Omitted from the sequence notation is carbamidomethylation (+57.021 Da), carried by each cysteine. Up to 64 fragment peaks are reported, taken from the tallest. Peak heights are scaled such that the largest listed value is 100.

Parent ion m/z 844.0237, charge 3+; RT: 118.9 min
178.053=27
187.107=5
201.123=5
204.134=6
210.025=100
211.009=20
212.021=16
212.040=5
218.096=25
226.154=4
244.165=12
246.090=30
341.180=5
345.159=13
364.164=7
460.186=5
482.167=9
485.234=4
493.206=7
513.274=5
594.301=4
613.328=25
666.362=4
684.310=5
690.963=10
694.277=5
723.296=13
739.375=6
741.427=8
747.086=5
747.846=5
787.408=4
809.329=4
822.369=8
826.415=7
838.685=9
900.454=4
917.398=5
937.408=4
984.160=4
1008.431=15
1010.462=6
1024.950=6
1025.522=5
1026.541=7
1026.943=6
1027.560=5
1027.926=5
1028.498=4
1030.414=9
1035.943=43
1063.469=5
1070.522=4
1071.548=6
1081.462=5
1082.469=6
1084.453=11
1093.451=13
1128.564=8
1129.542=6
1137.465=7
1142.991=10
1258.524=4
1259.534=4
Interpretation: NMVDPKDIDDDLEGEVTEECGK plus a sodium ion in place of a proton (+21.982 Da), site not determined, 90%
What each peak is:
204.134,y(2)
364.164,y(3)
493.206,y(4)
723.296,y(6)
822.369,y(7)
1008.431,y(9)
1137.465,y(10)
694.277,y(12)++
1035.943,y(18)++
1093.451,y(19)++
1142.991,y(20)++
246.090,b(2)
345.159,b(3)
460.186,b(4)
187.107,y(2)-NH3
1026.943,y(18)-H2O++
1084.453,y(19)-H2O++
1010.462,b(9)-H2O
218.096,a(2)
341.180,int(DPK)

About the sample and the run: The study covers Homo sapiens and Mus musculus. Proteolytic enzyme: trypsin. What were the spectra measured on? Q Exactive.